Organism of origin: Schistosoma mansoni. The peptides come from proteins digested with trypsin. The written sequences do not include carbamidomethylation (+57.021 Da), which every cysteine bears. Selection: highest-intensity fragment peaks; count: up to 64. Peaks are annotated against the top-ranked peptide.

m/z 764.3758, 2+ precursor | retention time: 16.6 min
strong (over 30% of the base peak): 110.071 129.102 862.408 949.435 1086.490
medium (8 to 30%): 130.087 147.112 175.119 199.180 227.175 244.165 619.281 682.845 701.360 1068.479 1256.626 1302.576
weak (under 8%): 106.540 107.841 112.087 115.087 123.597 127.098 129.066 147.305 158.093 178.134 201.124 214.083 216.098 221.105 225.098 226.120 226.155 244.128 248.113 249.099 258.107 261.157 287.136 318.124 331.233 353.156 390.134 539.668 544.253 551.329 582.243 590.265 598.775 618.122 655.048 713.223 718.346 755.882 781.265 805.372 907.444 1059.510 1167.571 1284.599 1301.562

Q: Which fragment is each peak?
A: 110.071 -> imm H, 112.087 -> imm R-NH3, 158.093 -> y1-NH3, 175.119 -> y1, 199.180 -> a2, 201.124 -> LS internal, 216.098 -> SQ internal, 225.098 -> HS internal, 226.120 -> GSV-H2O internal, 227.175 -> b2, 244.128 -> GSV internal, 287.136 -> y2-NH3, 353.156 -> SQH internal, 598.775 -> y11-H2O²⁺, 619.281 -> y5, 718.346 -> y6, 805.372 -> y7, 862.408 -> y8, 949.435 -> y9, 1068.479 -> y10-H2O, 1086.490 -> y10, 1301.562 -> y12, 1302.576 -> y12 13C

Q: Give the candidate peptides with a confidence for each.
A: ILSQHSGSVSNNER, 99%

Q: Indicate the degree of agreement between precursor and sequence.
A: Error -4.4 ppm vs. calculated m/z 764.3791.

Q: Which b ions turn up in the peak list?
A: b2.

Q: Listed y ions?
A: y1, y5, y6, y7, y8, y9, y10 and y12.